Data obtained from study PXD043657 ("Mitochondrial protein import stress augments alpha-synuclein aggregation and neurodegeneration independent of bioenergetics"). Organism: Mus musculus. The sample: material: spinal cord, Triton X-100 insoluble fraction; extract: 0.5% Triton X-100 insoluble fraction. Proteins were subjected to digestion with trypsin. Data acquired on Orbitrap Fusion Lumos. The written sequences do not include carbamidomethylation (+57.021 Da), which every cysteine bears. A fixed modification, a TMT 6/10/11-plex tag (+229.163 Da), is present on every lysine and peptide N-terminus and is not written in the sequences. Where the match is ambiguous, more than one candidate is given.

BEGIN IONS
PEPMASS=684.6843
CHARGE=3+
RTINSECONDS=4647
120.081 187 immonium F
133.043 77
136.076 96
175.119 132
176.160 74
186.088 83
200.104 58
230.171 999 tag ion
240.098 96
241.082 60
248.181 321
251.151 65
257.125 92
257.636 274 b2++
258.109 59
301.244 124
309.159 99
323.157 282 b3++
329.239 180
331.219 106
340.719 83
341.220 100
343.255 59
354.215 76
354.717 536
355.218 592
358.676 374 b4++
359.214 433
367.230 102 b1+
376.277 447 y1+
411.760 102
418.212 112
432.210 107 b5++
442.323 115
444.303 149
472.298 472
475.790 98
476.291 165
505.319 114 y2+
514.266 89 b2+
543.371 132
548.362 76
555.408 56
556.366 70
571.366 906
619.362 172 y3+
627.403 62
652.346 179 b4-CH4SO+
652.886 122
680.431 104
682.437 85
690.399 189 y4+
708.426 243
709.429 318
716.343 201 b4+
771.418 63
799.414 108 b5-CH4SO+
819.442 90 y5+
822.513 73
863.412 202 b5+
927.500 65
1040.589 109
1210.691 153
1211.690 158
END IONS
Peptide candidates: {"HM[Oxidation]MAFIEQEANEK": "98%"}
Formula: C83[13C]8H144N20[15N]2O27S2
Theoretical neutral mass: 2051.0222 Da
Precursor error: +4.3 ppm
Bonds covered: 10 of 12
Order not fixed by the main ion series: I6-Q8